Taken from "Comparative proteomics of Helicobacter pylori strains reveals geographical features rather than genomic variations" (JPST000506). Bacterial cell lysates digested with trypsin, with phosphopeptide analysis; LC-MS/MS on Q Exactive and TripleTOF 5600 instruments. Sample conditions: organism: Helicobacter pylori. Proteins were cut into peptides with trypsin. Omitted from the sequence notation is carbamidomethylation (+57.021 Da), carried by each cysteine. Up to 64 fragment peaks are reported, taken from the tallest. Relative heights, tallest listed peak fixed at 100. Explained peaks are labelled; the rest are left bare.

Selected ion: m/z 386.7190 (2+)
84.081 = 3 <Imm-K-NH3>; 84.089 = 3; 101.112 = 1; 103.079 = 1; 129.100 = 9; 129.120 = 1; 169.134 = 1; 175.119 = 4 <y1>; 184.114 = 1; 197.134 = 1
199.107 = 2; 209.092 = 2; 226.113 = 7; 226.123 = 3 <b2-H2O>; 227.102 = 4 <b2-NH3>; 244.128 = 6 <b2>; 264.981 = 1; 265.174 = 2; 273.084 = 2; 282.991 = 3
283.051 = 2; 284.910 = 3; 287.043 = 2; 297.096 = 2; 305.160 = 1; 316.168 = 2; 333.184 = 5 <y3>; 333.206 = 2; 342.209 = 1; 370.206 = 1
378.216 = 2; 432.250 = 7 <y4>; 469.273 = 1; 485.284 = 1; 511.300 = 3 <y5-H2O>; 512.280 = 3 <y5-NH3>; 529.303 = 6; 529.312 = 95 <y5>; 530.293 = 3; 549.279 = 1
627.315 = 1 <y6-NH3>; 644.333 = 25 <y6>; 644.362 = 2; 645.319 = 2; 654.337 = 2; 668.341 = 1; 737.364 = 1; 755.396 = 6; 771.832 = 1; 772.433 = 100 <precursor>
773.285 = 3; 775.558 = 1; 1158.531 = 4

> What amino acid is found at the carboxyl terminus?
Arginine (R)

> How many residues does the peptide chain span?
Its length is 7 residues.

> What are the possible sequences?
KDPVGTR
Conf.: 0.99

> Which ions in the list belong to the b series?
b2.